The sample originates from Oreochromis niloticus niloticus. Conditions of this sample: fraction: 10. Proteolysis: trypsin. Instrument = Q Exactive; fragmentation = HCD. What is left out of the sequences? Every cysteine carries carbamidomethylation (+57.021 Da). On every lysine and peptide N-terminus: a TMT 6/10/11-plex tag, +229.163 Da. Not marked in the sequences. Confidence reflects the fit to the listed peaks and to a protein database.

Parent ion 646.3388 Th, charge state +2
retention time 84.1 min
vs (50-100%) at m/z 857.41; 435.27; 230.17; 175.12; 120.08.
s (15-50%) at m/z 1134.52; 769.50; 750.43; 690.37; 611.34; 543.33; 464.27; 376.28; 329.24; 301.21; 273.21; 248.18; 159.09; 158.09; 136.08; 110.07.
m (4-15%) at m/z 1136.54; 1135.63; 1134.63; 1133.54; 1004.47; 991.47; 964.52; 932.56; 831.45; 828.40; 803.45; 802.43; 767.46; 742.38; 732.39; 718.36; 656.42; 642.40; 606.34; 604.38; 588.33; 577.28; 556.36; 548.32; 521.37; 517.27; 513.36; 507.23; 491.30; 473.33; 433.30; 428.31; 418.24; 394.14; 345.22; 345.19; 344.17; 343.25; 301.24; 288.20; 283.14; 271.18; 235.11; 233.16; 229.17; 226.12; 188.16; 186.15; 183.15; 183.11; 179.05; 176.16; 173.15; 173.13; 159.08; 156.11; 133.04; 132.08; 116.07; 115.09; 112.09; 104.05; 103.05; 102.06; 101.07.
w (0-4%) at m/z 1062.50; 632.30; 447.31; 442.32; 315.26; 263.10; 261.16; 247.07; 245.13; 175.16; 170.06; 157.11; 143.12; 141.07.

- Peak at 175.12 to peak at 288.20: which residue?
  The spacing comes out at 113.08. That corresponds to leucine or isoleucine (L/I), residue mass 113.08.

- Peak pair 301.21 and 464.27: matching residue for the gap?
  Here the gap is 163.06, a match for tyrosine (Y) with its residue mass of 163.06.

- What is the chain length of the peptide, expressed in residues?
  Length: 8 residues.

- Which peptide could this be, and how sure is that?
  AYFMDFLR
How sure: 0.99

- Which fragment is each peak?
  imm(M) 104.05
imm(R-17) 112.09
imm(F) 120.08
imm(Y) 136.08
y1-18 157.11
y1-17 158.09
y1 175.12
whole tag 230.17
y2-17 271.18
a1 273.21
y2 288.20
b1 301.21
int FMD 394.14
y3-17 418.24
y3 435.27
b2 464.27
b3 611.34
b4 742.38
y6 828.40
b5 857.41
y7 991.47
b6 1004.47
Likely also present: VVDLLYWR [z=2] - b2 428.31, b3 543.33, b4 656.42, y5 750.43, b5 769.50, b6 932.56, y7 964.52